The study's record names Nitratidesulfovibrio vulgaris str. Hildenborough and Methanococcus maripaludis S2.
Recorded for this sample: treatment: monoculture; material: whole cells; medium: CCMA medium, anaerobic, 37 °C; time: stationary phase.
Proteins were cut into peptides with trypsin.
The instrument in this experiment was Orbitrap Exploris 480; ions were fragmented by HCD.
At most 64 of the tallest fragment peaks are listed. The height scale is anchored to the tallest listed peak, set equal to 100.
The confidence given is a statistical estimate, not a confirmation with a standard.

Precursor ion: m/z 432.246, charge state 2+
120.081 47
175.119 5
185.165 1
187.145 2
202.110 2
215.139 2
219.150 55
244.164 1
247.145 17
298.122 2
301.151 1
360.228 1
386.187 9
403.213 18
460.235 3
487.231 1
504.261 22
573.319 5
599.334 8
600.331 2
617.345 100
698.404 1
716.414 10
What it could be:
1) FVLTPMR (confident)
Mods: none; Chemical formula: C40H66N10O9S; Intensity explained: 94%; Precursor neutral mass: 862.477 Da; Order taken from the database: P5-M6
Peaks accounted for: 617.345 -> y5; 219.150 -> a2; 120.081 -> immonium F; 504.261 -> y4; 403.213 -> y3; 247.145 -> b2; 716.414 -> y6; 386.187 -> y3-17; 599.334 -> y5-18; 175.119 -> y1; 215.139 -> internal LT; 187.145 -> internal LT-28; 487.231 -> y4-17; 360.228 -> b3; 698.404 -> y6-18